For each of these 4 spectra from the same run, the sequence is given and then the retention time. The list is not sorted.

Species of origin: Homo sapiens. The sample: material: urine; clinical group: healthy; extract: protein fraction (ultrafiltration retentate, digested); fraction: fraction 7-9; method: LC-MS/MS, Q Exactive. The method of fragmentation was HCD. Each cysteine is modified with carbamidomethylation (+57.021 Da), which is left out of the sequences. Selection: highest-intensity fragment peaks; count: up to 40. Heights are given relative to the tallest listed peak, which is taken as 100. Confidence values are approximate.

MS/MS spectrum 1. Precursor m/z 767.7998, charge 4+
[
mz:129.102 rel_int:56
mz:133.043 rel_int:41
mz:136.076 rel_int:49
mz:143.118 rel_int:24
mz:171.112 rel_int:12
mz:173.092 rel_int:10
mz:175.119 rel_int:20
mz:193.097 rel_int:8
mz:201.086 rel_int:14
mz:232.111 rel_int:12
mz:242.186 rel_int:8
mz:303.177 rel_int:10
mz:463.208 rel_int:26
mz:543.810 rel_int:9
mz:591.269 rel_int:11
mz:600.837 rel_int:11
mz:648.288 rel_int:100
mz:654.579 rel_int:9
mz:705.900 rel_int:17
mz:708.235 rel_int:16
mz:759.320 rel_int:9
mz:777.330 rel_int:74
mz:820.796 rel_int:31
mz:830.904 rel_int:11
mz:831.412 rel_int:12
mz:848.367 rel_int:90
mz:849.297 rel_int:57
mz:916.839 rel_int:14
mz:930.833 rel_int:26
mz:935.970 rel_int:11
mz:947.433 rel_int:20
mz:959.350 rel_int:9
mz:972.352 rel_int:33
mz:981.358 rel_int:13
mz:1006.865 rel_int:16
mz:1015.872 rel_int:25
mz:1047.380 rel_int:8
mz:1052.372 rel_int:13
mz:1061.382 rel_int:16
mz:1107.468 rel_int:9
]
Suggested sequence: AVCCSDHQHCCPQGYTCVAEGQCQR - 99%
Explained peaks:
[
mz:129.102 rel_int:56 annotation:unknown
mz:133.043 rel_int:41 annotation:imm C(cam)
mz:136.076 rel_int:49 annotation:imm Y
mz:143.118 rel_int:24 annotation:a2
mz:171.112 rel_int:12 annotation:b2
mz:173.092 rel_int:10 annotation:int AE-CO
mz:175.119 rel_int:20 annotation:y1
mz:193.097 rel_int:8 annotation:unknown
mz:201.086 rel_int:14 annotation:int AE
mz:232.111 rel_int:12 annotation:y3++
mz:242.186 rel_int:8 annotation:unknown
mz:303.177 rel_int:10 annotation:y2
mz:463.208 rel_int:26 annotation:y3
mz:543.810 rel_int:9 annotation:unknown
mz:591.269 rel_int:11 annotation:y4
mz:600.837 rel_int:11 annotation:unknown
mz:648.288 rel_int:100 annotation:y5
mz:654.579 rel_int:9 annotation:b16+++
mz:705.900 rel_int:17 annotation:unknown
mz:708.235 rel_int:16 annotation:b11++
mz:759.320 rel_int:9 annotation:y6-H2O
mz:777.330 rel_int:74 annotation:y6
mz:820.796 rel_int:31 annotation:b13++
mz:830.904 rel_int:11 annotation:unknown
mz:831.412 rel_int:12 annotation:unknown
mz:848.367 rel_int:90 annotation:y7
mz:849.297 rel_int:57 annotation:b14++
mz:916.839 rel_int:14 annotation:unknown
mz:930.833 rel_int:26 annotation:b15++
mz:935.970 rel_int:11 annotation:unknown
mz:947.433 rel_int:20 annotation:y8
mz:959.350 rel_int:9 annotation:unknown
mz:972.352 rel_int:33 annotation:b16-H2O++
mz:981.358 rel_int:13 annotation:b16++
mz:1006.865 rel_int:16 annotation:unknown
mz:1015.872 rel_int:25 annotation:unknown
mz:1047.380 rel_int:8 annotation:unknown
mz:1052.372 rel_int:13 annotation:b17-H2O++
mz:1061.382 rel_int:16 annotation:b17++
mz:1107.468 rel_int:9 annotation:y9
]
Elution time: 18.4 minutes

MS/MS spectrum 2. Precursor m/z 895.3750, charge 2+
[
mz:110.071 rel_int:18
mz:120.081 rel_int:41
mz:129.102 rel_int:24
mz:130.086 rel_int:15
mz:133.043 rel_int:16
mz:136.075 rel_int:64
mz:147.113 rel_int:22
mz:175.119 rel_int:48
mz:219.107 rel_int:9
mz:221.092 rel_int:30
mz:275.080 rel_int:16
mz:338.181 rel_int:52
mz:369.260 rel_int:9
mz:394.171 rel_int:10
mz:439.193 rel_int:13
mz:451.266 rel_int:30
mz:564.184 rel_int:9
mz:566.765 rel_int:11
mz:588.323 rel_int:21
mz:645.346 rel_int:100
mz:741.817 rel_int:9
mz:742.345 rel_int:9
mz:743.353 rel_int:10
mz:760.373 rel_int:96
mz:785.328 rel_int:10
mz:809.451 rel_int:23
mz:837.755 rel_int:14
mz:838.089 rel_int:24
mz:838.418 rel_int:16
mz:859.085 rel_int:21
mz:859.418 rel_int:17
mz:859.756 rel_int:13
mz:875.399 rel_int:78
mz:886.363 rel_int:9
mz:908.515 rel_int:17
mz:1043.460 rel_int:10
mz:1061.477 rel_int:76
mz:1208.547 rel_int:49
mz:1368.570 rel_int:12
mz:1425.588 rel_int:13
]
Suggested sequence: YGSGGCFWDN(deam)GHLYR - 99%
Explained peaks:
[
mz:110.071 rel_int:18 annotation:imm H
mz:120.081 rel_int:41 annotation:imm F
mz:129.102 rel_int:24 annotation:unknown
mz:130.086 rel_int:15 annotation:unknown
mz:133.043 rel_int:16 annotation:imm C(cam)
mz:136.075 rel_int:64 annotation:imm Y
mz:147.113 rel_int:22 annotation:unknown
mz:175.119 rel_int:48 annotation:y1
mz:219.107 rel_int:9 annotation:unknown
mz:221.092 rel_int:30 annotation:b2
mz:275.080 rel_int:16 annotation:int GGC
mz:338.181 rel_int:52 annotation:y2
mz:369.260 rel_int:9 annotation:unknown
mz:394.171 rel_int:10 annotation:unknown
mz:439.193 rel_int:13 annotation:unknown
mz:451.266 rel_int:30 annotation:y3
mz:564.184 rel_int:9 annotation:b6-H2O
mz:566.765 rel_int:11 annotation:unknown
mz:588.323 rel_int:21 annotation:y4
mz:645.346 rel_int:100 annotation:y5
mz:741.817 rel_int:9 annotation:y12++
mz:742.345 rel_int:9 annotation:unknown
mz:743.353 rel_int:10 annotation:unknown
mz:760.373 rel_int:96 annotation:y6
mz:785.328 rel_int:10 annotation:y13++
mz:809.451 rel_int:23 annotation:unknown
mz:837.755 rel_int:14 annotation:unknown
mz:838.089 rel_int:24 annotation:unknown
mz:838.418 rel_int:16 annotation:unknown
mz:859.085 rel_int:21 annotation:unknown
mz:859.418 rel_int:17 annotation:unknown
mz:859.756 rel_int:13 annotation:unknown
mz:875.399 rel_int:78 annotation:y7
mz:886.363 rel_int:9 annotation:precursor-H2O++
mz:908.515 rel_int:17 annotation:unknown
mz:1043.460 rel_int:10 annotation:y8-H2O
mz:1061.477 rel_int:76 annotation:y8
mz:1208.547 rel_int:49 annotation:y9
mz:1368.570 rel_int:12 annotation:y10
mz:1425.588 rel_int:13 annotation:y11
]
Elution time: 32.4 minutes

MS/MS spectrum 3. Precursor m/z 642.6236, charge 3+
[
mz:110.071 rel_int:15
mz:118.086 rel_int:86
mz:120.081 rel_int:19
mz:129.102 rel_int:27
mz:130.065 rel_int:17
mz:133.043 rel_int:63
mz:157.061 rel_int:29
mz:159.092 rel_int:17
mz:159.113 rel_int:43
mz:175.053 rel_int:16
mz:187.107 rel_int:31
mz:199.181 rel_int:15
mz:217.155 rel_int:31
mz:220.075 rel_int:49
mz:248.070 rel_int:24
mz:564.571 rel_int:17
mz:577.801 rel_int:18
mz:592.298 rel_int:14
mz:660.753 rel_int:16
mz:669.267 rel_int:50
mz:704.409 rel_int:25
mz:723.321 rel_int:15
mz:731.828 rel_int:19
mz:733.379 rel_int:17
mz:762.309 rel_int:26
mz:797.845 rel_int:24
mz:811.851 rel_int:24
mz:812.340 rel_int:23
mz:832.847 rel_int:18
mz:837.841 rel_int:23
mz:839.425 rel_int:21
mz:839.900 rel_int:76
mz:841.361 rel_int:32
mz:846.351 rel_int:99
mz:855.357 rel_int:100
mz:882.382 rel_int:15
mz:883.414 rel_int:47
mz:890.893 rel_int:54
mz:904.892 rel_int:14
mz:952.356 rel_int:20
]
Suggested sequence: CSGFNDRDNRDWVSVV - 99%
Explained peaks:
[
mz:110.071 rel_int:15 annotation:unknown
mz:118.086 rel_int:86 annotation:y1
mz:120.081 rel_int:19 annotation:imm F
mz:129.102 rel_int:27 annotation:unknown
mz:130.065 rel_int:17 annotation:unknown
mz:133.043 rel_int:63 annotation:a1
mz:157.061 rel_int:29 annotation:unknown
mz:159.092 rel_int:17 annotation:imm W
mz:159.113 rel_int:43 annotation:int VS-CO
mz:175.053 rel_int:16 annotation:unknown
mz:187.107 rel_int:31 annotation:int VS
mz:199.181 rel_int:15 annotation:unknown
mz:217.155 rel_int:31 annotation:y2
mz:220.075 rel_int:49 annotation:a2
mz:248.070 rel_int:24 annotation:b2
mz:564.571 rel_int:17 annotation:unknown
mz:577.801 rel_int:18 annotation:unknown
mz:592.298 rel_int:14 annotation:unknown
mz:660.753 rel_int:16 annotation:b11-NH3++
mz:669.267 rel_int:50 annotation:b11++
mz:704.409 rel_int:25 annotation:unknown
mz:723.321 rel_int:15 annotation:unknown
mz:731.828 rel_int:19 annotation:unknown
mz:733.379 rel_int:17 annotation:unknown
mz:762.309 rel_int:26 annotation:b12++
mz:797.845 rel_int:24 annotation:unknown
mz:811.851 rel_int:24 annotation:unknown
mz:812.340 rel_int:23 annotation:unknown
mz:832.847 rel_int:18 annotation:unknown
mz:837.841 rel_int:23 annotation:unknown
mz:839.425 rel_int:21 annotation:unknown
mz:839.900 rel_int:76 annotation:y14++
mz:841.361 rel_int:32 annotation:unknown
mz:846.351 rel_int:99 annotation:b14-H2O++
mz:855.357 rel_int:100 annotation:b14++
mz:882.382 rel_int:15 annotation:unknown
mz:883.414 rel_int:47 annotation:y15++
mz:890.893 rel_int:54 annotation:unknown
mz:904.892 rel_int:14 annotation:b15++
mz:952.356 rel_int:20 annotation:b8
]
Elution time: 33.7 minutes

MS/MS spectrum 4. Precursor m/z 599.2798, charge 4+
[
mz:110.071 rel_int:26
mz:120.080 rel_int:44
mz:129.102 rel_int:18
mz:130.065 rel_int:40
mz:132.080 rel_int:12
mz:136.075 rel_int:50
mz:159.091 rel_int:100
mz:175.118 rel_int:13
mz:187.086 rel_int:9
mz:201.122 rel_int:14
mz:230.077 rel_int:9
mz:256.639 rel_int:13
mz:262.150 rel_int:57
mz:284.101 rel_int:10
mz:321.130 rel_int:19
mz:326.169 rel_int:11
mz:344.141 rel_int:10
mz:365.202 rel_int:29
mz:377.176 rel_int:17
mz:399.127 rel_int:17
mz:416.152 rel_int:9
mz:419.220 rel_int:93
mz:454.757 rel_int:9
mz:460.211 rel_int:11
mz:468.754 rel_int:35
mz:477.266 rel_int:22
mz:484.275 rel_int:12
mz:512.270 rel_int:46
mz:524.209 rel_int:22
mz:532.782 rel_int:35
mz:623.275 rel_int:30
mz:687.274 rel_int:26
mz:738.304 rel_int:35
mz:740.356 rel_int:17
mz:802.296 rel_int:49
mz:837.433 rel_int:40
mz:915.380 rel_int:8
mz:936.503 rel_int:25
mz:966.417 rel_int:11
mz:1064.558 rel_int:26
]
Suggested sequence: RAHFPLDVQWNDLDYM(ox)DSR - 99%
Explained peaks:
[
mz:110.071 rel_int:26 annotation:imm H
mz:120.080 rel_int:44 annotation:imm F
mz:129.102 rel_int:18 annotation:unknown
mz:130.065 rel_int:40 annotation:unknown
mz:132.080 rel_int:12 annotation:unknown
mz:136.075 rel_int:50 annotation:imm Y
mz:159.091 rel_int:100 annotation:imm W
mz:175.118 rel_int:13 annotation:y1
mz:187.086 rel_int:9 annotation:unknown
mz:201.122 rel_int:14 annotation:unknown
mz:230.077 rel_int:9 annotation:int ND
mz:256.639 rel_int:13 annotation:b4++
mz:262.150 rel_int:57 annotation:y2
mz:284.101 rel_int:10 annotation:unknown
mz:321.130 rel_int:19 annotation:unknown
mz:326.169 rel_int:11 annotation:int PLD
mz:344.141 rel_int:10 annotation:y5++
mz:365.202 rel_int:29 annotation:b3
mz:377.176 rel_int:17 annotation:y3
mz:399.127 rel_int:17 annotation:unknown
mz:416.152 rel_int:9 annotation:int WND
mz:419.220 rel_int:93 annotation:b7++
mz:454.757 rel_int:9 annotation:unknown
mz:460.211 rel_int:11 annotation:y4-CH4SO
mz:468.754 rel_int:35 annotation:b8++
mz:477.266 rel_int:22 annotation:unknown
mz:484.275 rel_int:12 annotation:a4
mz:512.270 rel_int:46 annotation:b4
mz:524.209 rel_int:22 annotation:y4
mz:532.782 rel_int:35 annotation:b9++
mz:623.275 rel_int:30 annotation:y5-CH4SO
mz:687.274 rel_int:26 annotation:y5
mz:738.304 rel_int:35 annotation:y6-CH4SO
mz:740.356 rel_int:17 annotation:b12++
mz:802.296 rel_int:49 annotation:y6
mz:837.433 rel_int:40 annotation:b7
mz:915.380 rel_int:8 annotation:y7
mz:936.503 rel_int:25 annotation:b8
mz:966.417 rel_int:11 annotation:y8-CH4SO
mz:1064.558 rel_int:26 annotation:b9
]
Elution time: 37.8 minutes